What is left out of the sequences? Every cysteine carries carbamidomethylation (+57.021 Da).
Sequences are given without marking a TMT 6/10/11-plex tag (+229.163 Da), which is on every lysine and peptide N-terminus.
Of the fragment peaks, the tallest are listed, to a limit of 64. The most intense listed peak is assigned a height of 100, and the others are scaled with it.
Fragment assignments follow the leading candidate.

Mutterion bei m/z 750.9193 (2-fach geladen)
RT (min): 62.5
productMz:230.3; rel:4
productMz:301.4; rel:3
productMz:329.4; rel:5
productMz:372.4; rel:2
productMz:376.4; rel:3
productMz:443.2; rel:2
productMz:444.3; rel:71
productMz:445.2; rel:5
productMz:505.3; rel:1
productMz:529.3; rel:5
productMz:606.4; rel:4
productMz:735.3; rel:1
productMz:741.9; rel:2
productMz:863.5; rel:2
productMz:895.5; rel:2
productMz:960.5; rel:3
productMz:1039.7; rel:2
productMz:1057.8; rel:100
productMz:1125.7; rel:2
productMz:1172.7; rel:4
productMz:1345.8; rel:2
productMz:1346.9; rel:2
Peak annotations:
376.4,y1
505.3,y2
606.4,y3
863.5,y5
960.5,y6
1057.8,y7
529.3,y7++
1172.7,y8
329.4,b1
444.3,b2
895.5,b6
1125.7,b8
1039.7,y7-H2O
301.4,a1
445.2,b2 iso1
Possible peptides:
1) VDPPQETEK 0.99
Mass error: +0.2 ppm | Share of listed intensity explained: 94% | Bonds covered: 7 of 8 | Residues the ladder does not order: Q5-E6

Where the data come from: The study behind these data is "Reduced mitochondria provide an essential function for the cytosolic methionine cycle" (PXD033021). Sample from Paratrimastix pyriformis. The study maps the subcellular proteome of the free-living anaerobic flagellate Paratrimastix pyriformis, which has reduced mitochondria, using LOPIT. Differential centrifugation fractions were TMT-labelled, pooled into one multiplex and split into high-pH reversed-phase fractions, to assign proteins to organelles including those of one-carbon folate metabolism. The peptides result from digestion with trypsin. The instrument in this experiment was Orbitrap Fusion; ions were fragmented by CID. Fragment masses are of low resolution, good to about 0.5 m/z.